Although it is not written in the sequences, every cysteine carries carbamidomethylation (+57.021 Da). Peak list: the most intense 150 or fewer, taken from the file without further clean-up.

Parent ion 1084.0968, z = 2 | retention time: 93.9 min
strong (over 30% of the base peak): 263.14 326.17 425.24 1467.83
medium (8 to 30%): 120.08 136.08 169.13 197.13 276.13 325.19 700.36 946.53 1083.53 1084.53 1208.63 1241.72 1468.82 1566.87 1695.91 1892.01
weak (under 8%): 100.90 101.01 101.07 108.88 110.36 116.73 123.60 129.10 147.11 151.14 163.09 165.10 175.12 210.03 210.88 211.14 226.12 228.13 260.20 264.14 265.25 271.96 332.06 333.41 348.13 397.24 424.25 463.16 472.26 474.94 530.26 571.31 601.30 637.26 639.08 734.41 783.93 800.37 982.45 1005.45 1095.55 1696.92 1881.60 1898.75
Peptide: FQPVQ[Deamidated]VPEPTVDETILILK
Probability: 90%
Other candidates: -
Molecular formula: C101H163N21O31; Calculated mass: 2166.1824 Da; Mass error: -1.5 ppm; Matched intensity: 58%; Bonds covered: 7 of 18; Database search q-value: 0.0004; Neutral mass: 2166.179 Da; Residues whose order the peaks leave open: F1-Q2, P3-V4, P7-E8, P9-I17
What each peak is:
mz,ion
147.11,y(1)
260.20,y(2)
1241.72,y(11)
1467.83,y(13)
734.41,y(13) 2+
1566.87,y(14)
783.93,y(14) 2+
1695.91,y(15)
946.53,y(17) 2+
276.13,b(2)
472.26,b(4)
601.30,b(5)
700.36,b(6)
129.10,y(1)-H2O
169.13,int. PV-CO
197.13,int. PV
226.12,int. QP
325.19,int. QPV
326.17,int. PVQ[Deamidated]
425.24,int. PVQ[Deamidated]V
101.07,immonium Q
120.08,immonium F
1696.92,y(15) isotope

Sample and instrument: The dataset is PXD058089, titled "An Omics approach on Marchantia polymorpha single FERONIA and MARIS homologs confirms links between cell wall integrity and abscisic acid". The specimen is from Marchantia polymorpha. The sample: run type: fraction series; material: thallus with rhizoids; pooled conditions: Tak-1, Tak-2, Mpfer-1, Mpmri-1; extract: strong cation exchange fractionation; fraction: SCX fraction 5. The protease here was trypsin. MS instrument: Q Exactive Plus | fragmentation: HCD.